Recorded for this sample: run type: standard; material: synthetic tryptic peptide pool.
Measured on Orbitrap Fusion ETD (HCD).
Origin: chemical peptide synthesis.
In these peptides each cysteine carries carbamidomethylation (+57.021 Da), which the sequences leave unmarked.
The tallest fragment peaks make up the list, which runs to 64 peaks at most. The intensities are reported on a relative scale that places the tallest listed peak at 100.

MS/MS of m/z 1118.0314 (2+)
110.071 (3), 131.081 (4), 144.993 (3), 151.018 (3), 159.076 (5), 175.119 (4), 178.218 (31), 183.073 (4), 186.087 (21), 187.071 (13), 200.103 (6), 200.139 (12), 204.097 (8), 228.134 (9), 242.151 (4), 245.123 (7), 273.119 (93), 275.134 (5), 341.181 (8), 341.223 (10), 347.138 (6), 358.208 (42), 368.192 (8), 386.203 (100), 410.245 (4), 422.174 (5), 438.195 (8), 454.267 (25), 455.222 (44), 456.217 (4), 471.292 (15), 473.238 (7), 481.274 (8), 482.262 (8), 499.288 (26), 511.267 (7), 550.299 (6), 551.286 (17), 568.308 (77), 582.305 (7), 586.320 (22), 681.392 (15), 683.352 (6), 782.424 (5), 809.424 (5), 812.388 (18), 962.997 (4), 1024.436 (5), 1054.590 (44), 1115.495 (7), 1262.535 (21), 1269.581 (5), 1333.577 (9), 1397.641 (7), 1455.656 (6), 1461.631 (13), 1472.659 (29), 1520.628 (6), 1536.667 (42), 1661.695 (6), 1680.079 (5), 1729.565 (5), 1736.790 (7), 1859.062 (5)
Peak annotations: 204.097 is y2 +QG | 275.134 is y3 +A | 422.174 is y4 +M(+15.99) | 1536.667 is y14 | 1736.790 is y16 +SI | 159.076 is b2 +SA | 273.119 is b3 +N | 386.203 is b4 +L | 499.288 is b5 +I | 586.320 is b6 +S | 186.087 is y2-H2O | 187.071 is y2-NH3 | 1262.535 is y12-CH4SO | 1472.659 is y14-CH4SO | 368.192 is b4-H2O | 481.274 is b5-H2O | 482.262 is b5-NH3 | 568.308 is b6-H2O | 681.392 is b7-H2O | 1054.590 is b10-H2O | 131.081 is a2 | 245.123 is a3 | 358.208 is a4 | 471.292 is a5 | 200.103 is AQ internal | 200.139 is NL-CO internal | 228.134 is NL internal | 341.223 is NLI internal | 347.138 is M(+15.99)AQ internal | 511.267 is PIYH internal | 582.305 is PIYHA internal | 683.352 is PIYHAT internal | 110.071 is imm(H)
Proposed sequence: SANLISIPIYHATESSEM(+15.99)AQG
Confidence in the match: fairly confident, 90%
Elemental formula: C95H151N25O35S; Theoretical neutral mass: 2234.0525 Da; Mass error: -1.9 ppm; Explained intensity: 71%; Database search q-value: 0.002; Observed mass: 2234.048 Da; Termini: one end was not made by the enzyme